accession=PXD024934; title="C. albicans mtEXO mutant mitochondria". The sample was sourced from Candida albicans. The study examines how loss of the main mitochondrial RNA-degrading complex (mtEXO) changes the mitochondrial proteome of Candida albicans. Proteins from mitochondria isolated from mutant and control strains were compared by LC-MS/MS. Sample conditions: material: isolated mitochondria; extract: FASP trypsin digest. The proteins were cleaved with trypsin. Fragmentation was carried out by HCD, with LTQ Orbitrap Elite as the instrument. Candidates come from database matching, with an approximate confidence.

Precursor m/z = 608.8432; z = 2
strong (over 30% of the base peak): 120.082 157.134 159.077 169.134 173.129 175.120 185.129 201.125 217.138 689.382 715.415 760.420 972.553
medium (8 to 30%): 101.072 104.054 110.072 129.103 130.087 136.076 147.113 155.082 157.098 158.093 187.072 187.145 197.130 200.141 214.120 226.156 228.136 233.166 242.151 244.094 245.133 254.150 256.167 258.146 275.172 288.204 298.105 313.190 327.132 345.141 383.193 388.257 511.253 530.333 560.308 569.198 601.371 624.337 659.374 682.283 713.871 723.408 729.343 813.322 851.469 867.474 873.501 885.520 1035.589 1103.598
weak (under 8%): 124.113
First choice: IMSGLNAELIR (0.99)
Modified residues: none; Mass error: +6.0 ppm; Explained intensity: 26%; Cleavages seen: 8 of 10; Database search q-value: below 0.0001; Source protein: Protein GVP36 (CAALFM_C111120CA, Q59WJ7); Position in protein: 223-233; Organism: Candida albicans
Ions assigned:
  104.054 Imm-M
  158.093 y1-17
  175.120 y1
  217.138 a2
  245.133 b2
  258.146 int. SGL
  288.204 y2
  530.333 y4
  601.371 y5
  715.415 y6
  885.520 y8
  972.553 y9
  1103.598 y10
Further peaks fit a co-eluting peptide: DSNHDLMPGVTVGDIGAK, 3+, precursor 609.30. Ions: y1 147.113, y3 275.172, y4 388.257, y6 560.308, b5 569.198, y7 659.374, b6 682.283, y8 760.420, b7 813.322